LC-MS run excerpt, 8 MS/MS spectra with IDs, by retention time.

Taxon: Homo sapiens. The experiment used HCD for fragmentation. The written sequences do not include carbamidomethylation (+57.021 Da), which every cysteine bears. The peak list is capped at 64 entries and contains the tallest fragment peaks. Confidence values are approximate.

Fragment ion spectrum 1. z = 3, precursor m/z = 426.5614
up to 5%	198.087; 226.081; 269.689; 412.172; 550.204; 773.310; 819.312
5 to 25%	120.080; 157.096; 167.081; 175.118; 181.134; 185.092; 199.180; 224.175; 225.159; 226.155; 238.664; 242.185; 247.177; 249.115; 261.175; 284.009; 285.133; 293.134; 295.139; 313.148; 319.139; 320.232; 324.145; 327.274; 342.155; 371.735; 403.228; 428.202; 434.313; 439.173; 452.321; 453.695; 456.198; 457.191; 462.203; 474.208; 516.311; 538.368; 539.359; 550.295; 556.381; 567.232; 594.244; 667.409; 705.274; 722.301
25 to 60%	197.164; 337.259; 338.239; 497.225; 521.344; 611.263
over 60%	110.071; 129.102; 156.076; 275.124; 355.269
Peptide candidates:
1. KLLPSQNGFHH [confident]
Annotated peaks: 156.076 -> y1 | 293.134 -> y2 | 497.225 -> y4 | 249.115 -> y4^2 | 611.263 -> y5 | 462.203 -> y8^2 | 242.185 -> b2 | 355.269 -> b3 | 452.321 -> b4 | 667.409 -> b6 | 275.124 -> y2-H2O | 594.244 -> y5-NH3 | 722.301 -> y6-NH3 | 453.695 -> y8-NH3^2 | 224.175 -> b2-H2O | 225.159 -> b2-NH3 | 337.259 -> b3-H2O | 338.239 -> b3-NH3 | 434.313 -> b4-H2O | 521.344 -> b5-H2O | 261.175 -> b5-H2O^2 | 327.274 -> a3 | 157.096 -> int. PS-CO | 167.081 -> int. PS-H2O | 185.092 -> int. PS | 285.133 -> int. FH | 295.139 -> int. PSQ-H2O | 313.148 -> int. PSQ | 319.139 -> int. NGF | 342.155 -> int. GFH | 456.198 -> int. NGFH | 110.071 -> imm(H) | 120.080 -> imm(F)

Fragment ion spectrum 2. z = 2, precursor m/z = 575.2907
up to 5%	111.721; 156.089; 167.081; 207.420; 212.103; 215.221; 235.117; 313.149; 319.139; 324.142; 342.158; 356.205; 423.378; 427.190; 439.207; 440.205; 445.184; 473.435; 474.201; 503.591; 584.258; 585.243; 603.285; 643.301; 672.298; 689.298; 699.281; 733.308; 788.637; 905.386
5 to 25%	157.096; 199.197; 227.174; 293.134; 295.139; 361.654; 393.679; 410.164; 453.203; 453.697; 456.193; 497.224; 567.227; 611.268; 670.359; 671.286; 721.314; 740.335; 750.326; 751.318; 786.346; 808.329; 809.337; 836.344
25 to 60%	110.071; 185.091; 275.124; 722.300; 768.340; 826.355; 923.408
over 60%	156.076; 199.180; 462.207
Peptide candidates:
1. LLPSQNGFHH [confident]
Annotated peaks: 156.076 -> y1 | 293.134 -> y2 | 440.205 -> y3 | 497.224 -> y4 | 611.268 -> y5 | 826.355 -> y7 | 923.408 -> y8 | 462.207 -> y8^2 | 227.174 -> b2 | 275.124 -> y2-H2O | 722.300 -> y6-NH3 | 361.654 -> y6-NH3^2 | 809.337 -> y7-NH3 | 453.203 -> y8-H2O^2 | 453.697 -> y8-NH3^2 | 199.180 -> a2 | 157.096 -> int. PS-CO | 167.081 -> int. PS-H2O | 185.091 -> int. PS | 295.139 -> int. PSQ-H2O | 313.149 -> int. PSQ | 319.139 -> int. NGF | 427.190 -> int. PSQN | 110.071 -> imm(H)

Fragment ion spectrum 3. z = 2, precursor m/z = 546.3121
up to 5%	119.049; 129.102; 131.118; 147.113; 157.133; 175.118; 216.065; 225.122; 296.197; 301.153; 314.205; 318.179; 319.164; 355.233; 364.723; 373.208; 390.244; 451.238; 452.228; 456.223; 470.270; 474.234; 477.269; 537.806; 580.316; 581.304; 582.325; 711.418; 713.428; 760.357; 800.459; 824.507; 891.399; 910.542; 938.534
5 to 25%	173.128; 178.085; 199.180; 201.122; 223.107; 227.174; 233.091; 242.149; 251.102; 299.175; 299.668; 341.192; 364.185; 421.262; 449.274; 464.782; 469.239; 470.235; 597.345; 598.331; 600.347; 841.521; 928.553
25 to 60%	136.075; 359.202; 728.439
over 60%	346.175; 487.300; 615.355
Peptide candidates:
1. YSLIQPSRK [confident]
Annotated peaks: 147.113 -> y1 | 390.244 -> y3 | 487.300 -> y4 | 615.355 -> y5 | 728.439 -> y6 | 364.723 -> y6^2 | 841.521 -> y7 | 421.262 -> y7^2 | 928.553 -> y8 | 464.782 -> y8^2 | 251.102 -> b2 | 364.185 -> b3 | 477.269 -> b4 | 129.102 -> y1-H2O | 470.270 -> y4-NH3 | 597.345 -> y5-H2O | 598.331 -> y5-NH3 | 299.175 -> y5-H2O^2 | 299.668 -> y5-NH3^2 | 711.418 -> y6-NH3 | 910.542 -> y8-H2O | 233.091 -> b2-H2O | 346.175 -> b3-H2O | 223.107 -> a2 | 449.274 -> a4 | 173.128 -> int. SL-CO | 199.180 -> int. LI-CO | 201.122 -> int. SL | 227.174 -> int. LI | 242.149 -> int. IQ | 296.197 -> int. SLI-H2O | 314.205 -> int. SLI | 341.192 -> int. PSR | 355.233 -> int. LIQ | 136.075 -> imm(Y)

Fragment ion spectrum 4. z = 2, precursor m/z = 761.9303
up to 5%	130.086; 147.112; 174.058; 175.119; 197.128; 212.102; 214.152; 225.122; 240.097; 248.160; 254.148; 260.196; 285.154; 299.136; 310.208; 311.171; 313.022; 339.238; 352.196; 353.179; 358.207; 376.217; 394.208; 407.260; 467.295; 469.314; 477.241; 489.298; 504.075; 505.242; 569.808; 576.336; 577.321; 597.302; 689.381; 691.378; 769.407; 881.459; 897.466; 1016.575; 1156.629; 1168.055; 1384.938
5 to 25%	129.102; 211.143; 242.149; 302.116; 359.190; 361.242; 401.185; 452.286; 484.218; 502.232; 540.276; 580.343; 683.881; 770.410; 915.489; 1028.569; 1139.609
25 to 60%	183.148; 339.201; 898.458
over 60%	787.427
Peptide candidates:
1. GVPLQLQPNSIQTK [confident]
Annotated peaks: 147.112 -> y1 | 248.160 -> y2 | 376.217 -> y3 | 489.298 -> y4 | 576.336 -> y5 | 787.427 -> y7 | 915.489 -> y8 | 1028.569 -> y9 | 1156.629 -> y10 | 683.881 -> y12^2 | 254.148 -> b3 | 130.086 -> y1-NH3 | 358.207 -> y3-H2O | 359.190 -> y3-NH3 | 769.407 -> y7-H2O | 770.410 -> y7-NH3 | 897.466 -> y8-H2O | 898.458 -> y8-NH3 | 1139.609 -> y10-NH3 | 569.808 -> y10-H2O^2 | 129.102 -> a2 | 183.148 -> int. PL-CO | 197.128 -> int. VP | 211.143 -> int. PL | 212.102 -> int. PN | 242.149 -> int. LQ | 299.136 -> int. PNS | 339.201 -> int. PLQ | 452.286 -> int. PLQL | 540.276 -> int. PNSIQ | 580.343 -> int. PLQLQ

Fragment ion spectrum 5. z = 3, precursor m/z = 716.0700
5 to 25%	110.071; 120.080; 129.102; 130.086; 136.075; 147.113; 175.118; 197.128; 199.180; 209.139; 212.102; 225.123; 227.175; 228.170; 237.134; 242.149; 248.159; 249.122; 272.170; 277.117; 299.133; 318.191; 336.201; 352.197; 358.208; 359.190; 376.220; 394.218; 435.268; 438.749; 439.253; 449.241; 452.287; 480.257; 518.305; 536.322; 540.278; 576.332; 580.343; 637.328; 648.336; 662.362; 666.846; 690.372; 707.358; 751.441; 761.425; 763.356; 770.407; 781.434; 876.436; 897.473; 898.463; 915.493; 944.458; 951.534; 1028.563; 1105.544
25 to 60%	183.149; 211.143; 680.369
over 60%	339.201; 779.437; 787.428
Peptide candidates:
1. HVVSISGVPLQLQPNSIQTK at M+1 [probable]
Annotated peaks: 147.113 -> y1 | 248.159 -> y2 | 376.220 -> y3 | 576.332 -> y5 | 690.372 -> y6 | 787.428 -> y7 | 394.218 -> y7^2 | 915.493 -> y8 | 1028.563 -> y9 | 237.134 -> b2 | 336.201 -> b3 | 536.322 -> b5 | 680.369 -> b7 | 779.437 -> b8 | 438.749 -> b9^2 | 129.102 -> y1-H2O | 130.086 -> y1-NH3 | 358.208 -> y3-H2O | 359.190 -> y3-NH3 | 770.407 -> y7-NH3 | 897.473 -> y8-H2O | 898.463 -> y8-NH3 | 449.241 -> y8-H2O^2 | 318.191 -> b3-H2O | 518.305 -> b5-H2O | 662.362 -> b7-H2O | 761.425 -> b8-H2O | 209.139 -> a2 | 751.441 -> a8 | 183.149 -> int. PL-CO | 197.128 -> int. VP | 211.143 -> int. PL | 212.102 -> int. PN | 242.149 -> int. LQ | 299.133 -> int. PNS | 339.201 -> int. PLQ | 452.287 -> int. PLQL | 540.278 -> int. PNSIQ | 580.343 -> int. PLQLQ | 110.071 -> imm(H) | 439.253 -> b9^2 iso1

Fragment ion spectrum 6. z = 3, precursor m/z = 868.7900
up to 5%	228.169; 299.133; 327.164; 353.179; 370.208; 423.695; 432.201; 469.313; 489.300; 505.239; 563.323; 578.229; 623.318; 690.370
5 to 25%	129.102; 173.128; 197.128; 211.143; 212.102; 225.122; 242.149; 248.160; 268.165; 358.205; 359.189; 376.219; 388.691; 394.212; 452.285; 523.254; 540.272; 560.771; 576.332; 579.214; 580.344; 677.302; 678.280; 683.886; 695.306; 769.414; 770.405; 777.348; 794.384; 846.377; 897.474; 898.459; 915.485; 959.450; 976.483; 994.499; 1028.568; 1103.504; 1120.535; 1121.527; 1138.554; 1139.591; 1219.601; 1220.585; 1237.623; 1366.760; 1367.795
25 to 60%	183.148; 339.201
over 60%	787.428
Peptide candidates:
1. QGSADHVVSISGVPLQLQPNSIQTK at M+1 [probable]
Annotated peaks: 248.160 -> y2 | 376.219 -> y3 | 489.300 -> y4 | 576.332 -> y5 | 690.370 -> y6 | 787.428 -> y7 | 394.212 -> y7^2 | 915.485 -> y8 | 1028.568 -> y9 | 1366.760 -> y12 | 683.886 -> y12^2 | 695.306 -> b7 | 794.384 -> b8 | 994.499 -> b10 | 1138.554 -> b12 | 1237.623 -> b13 | 129.102 -> y1-H2O | 358.205 -> y3-H2O | 359.189 -> y3-NH3 | 769.414 -> y7-H2O | 770.405 -> y7-NH3 | 897.474 -> y8-H2O | 898.459 -> y8-NH3 | 1139.591 -> y10-NH3 | 578.229 -> b6-H2O | 579.214 -> b6-NH3 | 677.302 -> b7-H2O | 678.280 -> b7-NH3 | 777.348 -> b8-NH3 | 388.691 -> b8-H2O^2 | 432.201 -> b9-H2O^2 | 976.483 -> b10-H2O | 1120.535 -> b12-H2O | 1121.527 -> b12-NH3 | 560.771 -> b12-H2O^2 | 1219.601 -> b13-H2O | 1220.585 -> b13-NH3 | 183.148 -> int. PL-CO | 197.128 -> int. VP | 211.143 -> int. PL | 212.102 -> int. PN | 242.149 -> int. LQ | 299.133 -> int. PNS | 339.201 -> int. PLQ | 370.208 -> int. QLQ | 452.285 -> int. PLQL | 540.272 -> int. PNSIQ | 580.344 -> int. PLQLQ

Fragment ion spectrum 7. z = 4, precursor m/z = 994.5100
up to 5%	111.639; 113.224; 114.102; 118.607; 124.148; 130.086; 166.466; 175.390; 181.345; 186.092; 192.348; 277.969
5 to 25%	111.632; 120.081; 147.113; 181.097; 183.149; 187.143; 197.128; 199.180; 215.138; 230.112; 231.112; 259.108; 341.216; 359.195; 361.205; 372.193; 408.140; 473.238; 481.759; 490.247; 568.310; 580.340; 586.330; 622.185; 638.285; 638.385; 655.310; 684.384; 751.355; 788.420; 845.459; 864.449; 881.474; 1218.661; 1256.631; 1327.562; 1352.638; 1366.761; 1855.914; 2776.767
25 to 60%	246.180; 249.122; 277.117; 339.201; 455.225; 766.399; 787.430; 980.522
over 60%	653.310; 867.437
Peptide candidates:
1. (carb)-LACFCVWRRKRKEKQSETSPKEFLTIYEDVK [probable]
Annotated peaks: 147.113 -> y1 | 246.180 -> y2 | 361.205 -> y3 | 490.247 -> y4 | 653.310 -> y5 | 766.399 -> y6 | 867.437 -> y7 | 980.522 -> y8 | 1256.631 -> y10 | 864.449 -> b20^3 | 130.086 -> y1-NH3 | 481.759 -> y8-H2O^2 | 638.285 -> b9-NH3^2 | 408.140 -> int. YED | 120.081 -> imm(F)

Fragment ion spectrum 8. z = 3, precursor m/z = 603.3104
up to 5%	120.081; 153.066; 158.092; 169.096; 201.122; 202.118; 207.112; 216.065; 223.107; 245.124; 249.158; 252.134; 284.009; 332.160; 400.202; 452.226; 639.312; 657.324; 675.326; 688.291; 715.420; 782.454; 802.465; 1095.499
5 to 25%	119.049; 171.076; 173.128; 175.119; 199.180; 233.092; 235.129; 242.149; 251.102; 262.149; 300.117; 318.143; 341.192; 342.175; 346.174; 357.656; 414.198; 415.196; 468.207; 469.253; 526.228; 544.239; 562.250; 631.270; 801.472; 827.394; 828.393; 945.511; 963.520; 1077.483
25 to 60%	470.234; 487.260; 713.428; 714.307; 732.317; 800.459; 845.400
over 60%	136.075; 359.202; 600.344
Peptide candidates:
1. (ac)-QEPAYTLYSLIQPSR [confident]
Annotated peaks: 175.119 -> y1 | 262.149 -> y2 | 359.202 -> y3 | 487.260 -> y4 | 600.344 -> y5 | 713.428 -> y6 | 800.459 -> y7 | 963.520 -> y8 | 171.076 -> b1 | 300.117 -> b2 | 468.207 -> b4 | 631.270 -> b5 | 732.317 -> b6 | 845.400 -> b7 | 1095.499 -> b9 | 158.092 -> y1-NH3 | 245.124 -> y2-NH3 | 341.192 -> y3-H2O | 342.175 -> y3-NH3 | 469.253 -> y4-H2O | 470.234 -> y4-NH3 | 235.129 -> y4-H2O^2 | 782.454 -> y7-H2O | 945.511 -> y8-H2O | 714.307 -> b6-H2O | 827.394 -> b7-H2O | 1077.483 -> b9-H2O | 169.096 -> int. PA | 173.128 -> int. SL-CO | 201.122 -> int. SL | 223.107 -> int. YS-CO | 233.092 -> int. YS-H2O | 242.149 -> int. IQ | 251.102 -> int. YS | 332.160 -> int. PAY | 136.075 -> imm(Y)